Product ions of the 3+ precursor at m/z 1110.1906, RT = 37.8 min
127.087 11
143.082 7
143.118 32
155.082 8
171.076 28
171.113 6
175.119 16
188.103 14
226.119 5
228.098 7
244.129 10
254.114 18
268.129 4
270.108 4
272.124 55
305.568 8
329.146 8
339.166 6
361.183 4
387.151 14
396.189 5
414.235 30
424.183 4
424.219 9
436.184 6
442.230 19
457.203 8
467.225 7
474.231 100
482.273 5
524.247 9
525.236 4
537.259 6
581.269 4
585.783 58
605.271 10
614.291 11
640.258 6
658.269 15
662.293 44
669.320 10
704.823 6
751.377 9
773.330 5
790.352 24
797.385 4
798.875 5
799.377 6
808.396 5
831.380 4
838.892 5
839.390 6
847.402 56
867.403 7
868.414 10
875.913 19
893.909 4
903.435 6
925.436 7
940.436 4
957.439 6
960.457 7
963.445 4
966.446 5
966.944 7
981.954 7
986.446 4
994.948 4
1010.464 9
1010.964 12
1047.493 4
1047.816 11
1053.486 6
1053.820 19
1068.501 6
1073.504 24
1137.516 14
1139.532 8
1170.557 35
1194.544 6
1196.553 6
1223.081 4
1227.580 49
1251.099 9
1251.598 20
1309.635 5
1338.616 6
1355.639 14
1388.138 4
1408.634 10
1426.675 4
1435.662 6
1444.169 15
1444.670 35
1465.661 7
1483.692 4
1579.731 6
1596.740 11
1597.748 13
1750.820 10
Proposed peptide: GLP(+15.99)GTP(+15.99)GTDGPKGAAGPDGPP(+15.99)GAQGPP(+15.99)GLQGMP(+15.99)GER (70%)
Precursor neutral mass: 3327.550 Da
Ions assigned: {"127.087": "int. GP-CO", "143.082": "int. AA", "143.118": "a2", "155.082": "int. GP", "171.076": "int. P(+15.99)G", "171.113": "b2", "175.119": "y1", "226.119": "int. AGP", "254.114": "int. P(+15.99)GT-H2O", "268.129": "int. GPP(+15.99)", "270.108": "int. DGP", "272.124": "int. P(+15.99)GT", "329.146": "int. GTP(+15.99)G", "339.166": "int. PP(+15.99)GA", "361.183": "y3", "387.151": "int. P(+15.99)GTD", "396.189": "int. QGPP(+15.99)", "414.235": "a5", "424.219": "b5-H2O", "442.230": "b5", "457.203": "y4-NH3", "467.225": "int. PP(+15.99)GAQ", "474.231": "y4", "482.273": "int. PKGAAG", "524.247": "int. PP(+15.99)GAQG", "537.259": "y10²⁺", "585.783": "y11²⁺", "605.271": "y5", "614.291": "y12²⁺", "662.293": "y6", "669.320": "y13-H2O²⁺", "773.330": "y7-NH3", "790.352": "y7", "798.875": "y16²⁺", "799.377": "y16²⁺ M+1", "838.892": "y17-NH3²⁺", "839.390": "y17-NH3²⁺ M+1", "847.402": "y17²⁺", "867.403": "y18-NH3²⁺", "875.913": "y18²⁺", "903.435": "y8", "960.457": "y9", "981.954": "y20²⁺", "1010.464": "y21²⁺", "1010.964": "y21²⁺ M+1", "1053.486": "y34³⁺", "1053.820": "y34³⁺ M+1", "1073.504": "y10", "1170.557": "y11", "1227.580": "y12", "1251.099": "y27²⁺", "1251.598": "y27²⁺ M+1", "1309.635": "b15", "1338.616": "y13-NH3", "1355.639": "y13", "1426.675": "y14", "1435.662": "y31-NH3²⁺", "1444.169": "y31²⁺", "1444.670": "y31²⁺ M+1", "1483.692": "y15", "1579.731": "y34²⁺", "1596.740": "y16", "1597.748": "y16 M+1", "1750.820": "y18"}

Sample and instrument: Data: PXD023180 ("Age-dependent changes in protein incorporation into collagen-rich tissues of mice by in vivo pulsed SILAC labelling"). Sample from Mus musculus. Proteolytic enzyme: trypsin. The method of fragmentation was HCD.